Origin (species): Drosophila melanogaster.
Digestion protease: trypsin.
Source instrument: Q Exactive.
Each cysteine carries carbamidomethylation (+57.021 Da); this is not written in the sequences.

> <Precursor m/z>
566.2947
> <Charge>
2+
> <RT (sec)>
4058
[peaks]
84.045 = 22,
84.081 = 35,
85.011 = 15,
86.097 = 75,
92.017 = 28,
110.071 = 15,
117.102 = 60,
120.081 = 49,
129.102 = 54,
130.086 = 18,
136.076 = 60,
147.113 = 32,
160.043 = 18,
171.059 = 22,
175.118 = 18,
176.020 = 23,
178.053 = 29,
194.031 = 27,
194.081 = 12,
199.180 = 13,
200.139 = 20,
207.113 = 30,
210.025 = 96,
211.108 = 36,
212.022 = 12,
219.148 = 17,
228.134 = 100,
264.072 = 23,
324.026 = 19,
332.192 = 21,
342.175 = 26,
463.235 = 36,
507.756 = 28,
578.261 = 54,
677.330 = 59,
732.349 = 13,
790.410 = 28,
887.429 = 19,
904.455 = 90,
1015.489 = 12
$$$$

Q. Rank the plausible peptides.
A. VQNLVDMNAK (confidence 0.99)

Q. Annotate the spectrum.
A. 147.113 [y1], 332.192 [y3], 463.235 [y4], 578.261 [y5], 677.330 [y6], 790.410 [y7], 904.455 [y8], 228.134 [b2], 342.175 [b3], 129.102 [y1-H2O], 130.086 [y1-NH3], 887.429 [y8-NH3], 1015.489 [y9-NH3], 507.756 [y9-H2O^2+], 211.108 [b2-NH3], 200.139 [a2], 84.045 [immonium Q-NH3], 84.081 [immonium K-NH3], 86.097 [immonium L/I]

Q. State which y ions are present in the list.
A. y1, y3, y4, y5, y6, y7 and y8.

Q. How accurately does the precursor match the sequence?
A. Using the theoretical m/z of 566.2950, one obtains an error of -0.5 ppm.